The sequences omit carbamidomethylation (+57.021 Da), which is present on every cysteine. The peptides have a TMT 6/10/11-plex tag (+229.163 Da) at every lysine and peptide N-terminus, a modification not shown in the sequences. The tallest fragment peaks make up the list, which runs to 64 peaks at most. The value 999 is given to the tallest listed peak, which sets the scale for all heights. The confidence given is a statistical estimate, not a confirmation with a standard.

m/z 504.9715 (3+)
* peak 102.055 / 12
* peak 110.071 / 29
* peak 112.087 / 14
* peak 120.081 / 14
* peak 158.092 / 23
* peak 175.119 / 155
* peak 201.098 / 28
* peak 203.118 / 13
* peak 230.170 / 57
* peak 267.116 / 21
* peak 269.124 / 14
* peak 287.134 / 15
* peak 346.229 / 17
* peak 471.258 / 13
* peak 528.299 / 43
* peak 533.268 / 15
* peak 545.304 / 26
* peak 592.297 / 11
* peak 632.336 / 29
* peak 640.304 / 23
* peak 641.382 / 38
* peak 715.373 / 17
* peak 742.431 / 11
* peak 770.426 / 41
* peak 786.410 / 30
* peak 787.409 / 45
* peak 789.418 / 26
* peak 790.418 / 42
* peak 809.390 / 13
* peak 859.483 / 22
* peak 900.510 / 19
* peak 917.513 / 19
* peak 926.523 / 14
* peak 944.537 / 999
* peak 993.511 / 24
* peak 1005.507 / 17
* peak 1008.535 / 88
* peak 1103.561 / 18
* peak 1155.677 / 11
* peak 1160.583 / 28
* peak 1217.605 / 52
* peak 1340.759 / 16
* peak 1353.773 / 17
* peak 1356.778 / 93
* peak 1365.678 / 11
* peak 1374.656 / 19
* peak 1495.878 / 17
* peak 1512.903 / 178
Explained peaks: 110.07 is H immonium, 112.09 is R-NH3 immonium, 158.09 is y1-NH3, 175.12 is y1, 230.17 is whole tag, 1155.68 is y8, 1512.90 is precursor
Best candidate: QQLTGHSKR (confidence 90%)
Modified residues: only the fixed ones | Calculated mass: 1511.8938 Da | Error: -0.7 ppm | Bond coverage: 2 of 8 | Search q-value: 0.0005 | Source protein: Talin-1 (TLN1, Q9Y490) | Protein's organism: Homo sapiens | Observed mass: 1511.893 Da

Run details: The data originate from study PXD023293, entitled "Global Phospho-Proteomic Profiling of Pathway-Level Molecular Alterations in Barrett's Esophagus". The sample is from Homo sapiens. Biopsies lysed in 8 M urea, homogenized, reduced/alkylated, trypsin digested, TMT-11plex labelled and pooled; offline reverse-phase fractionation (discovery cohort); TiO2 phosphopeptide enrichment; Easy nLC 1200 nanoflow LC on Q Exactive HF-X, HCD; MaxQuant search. Sample conditions: material: esophageal biopsy; multiplexed: Barrett's esophagus, paired adjacent normal and non-Barrett's control biopsies. Digested with trypsin. Analysis was carried out on Q Exactive HF-X. Fragment m/z values are singly charged equivalents where a charge could be assigned, and as recorded otherwise.